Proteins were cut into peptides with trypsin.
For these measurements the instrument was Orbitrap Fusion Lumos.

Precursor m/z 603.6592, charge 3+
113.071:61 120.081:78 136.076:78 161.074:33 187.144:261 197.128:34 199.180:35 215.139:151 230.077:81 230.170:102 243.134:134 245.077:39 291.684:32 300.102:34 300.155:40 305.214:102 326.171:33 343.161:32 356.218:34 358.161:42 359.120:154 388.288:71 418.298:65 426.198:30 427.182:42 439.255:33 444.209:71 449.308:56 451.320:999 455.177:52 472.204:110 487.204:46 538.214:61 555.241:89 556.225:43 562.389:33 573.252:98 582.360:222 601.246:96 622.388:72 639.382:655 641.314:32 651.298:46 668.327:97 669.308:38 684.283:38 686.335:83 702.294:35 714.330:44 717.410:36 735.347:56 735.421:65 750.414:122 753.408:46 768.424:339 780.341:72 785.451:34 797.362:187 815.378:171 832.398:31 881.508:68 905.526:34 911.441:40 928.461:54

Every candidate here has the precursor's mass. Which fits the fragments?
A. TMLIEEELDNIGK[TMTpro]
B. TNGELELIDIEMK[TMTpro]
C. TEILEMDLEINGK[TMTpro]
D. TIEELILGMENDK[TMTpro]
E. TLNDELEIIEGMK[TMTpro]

Answer: E (TLNDELEIIEGMK[TMTpro]).

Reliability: near certain
What each peak is:
* 187.144 = a2
* 197.128 = b2-H2O
* 215.139 = b2
* 230.077 = int ND
* 243.134 = int EL
* 245.077 = int DE
* 291.684 = y2^2
* 300.155 = int IEG
* 305.214 = intact tag
* 343.161 = int LND
* 356.218 = int LEI
* 358.161 = int DEL
* 359.120 = int NDE
* 426.198 = b4-H2O
* 427.182 = b4-NH3
* 444.209 = b4
* 451.320 = y1
* 472.204 = int LNDE
* 487.204 = int DELE
* 555.241 = b5-H2O
* 556.225 = b5-NH3
* 573.252 = b5
* 582.360 = y2
* 639.382 = y3
* 668.327 = b6-H2O
* 669.308 = b6-NH3
* 686.335 = b6
* 750.414 = y4-H2O
* 768.424 = y4
* 797.362 = b7-H2O
* 815.378 = b7
* 881.508 = y5
* 911.441 = b8-NH3
* 928.461 = b8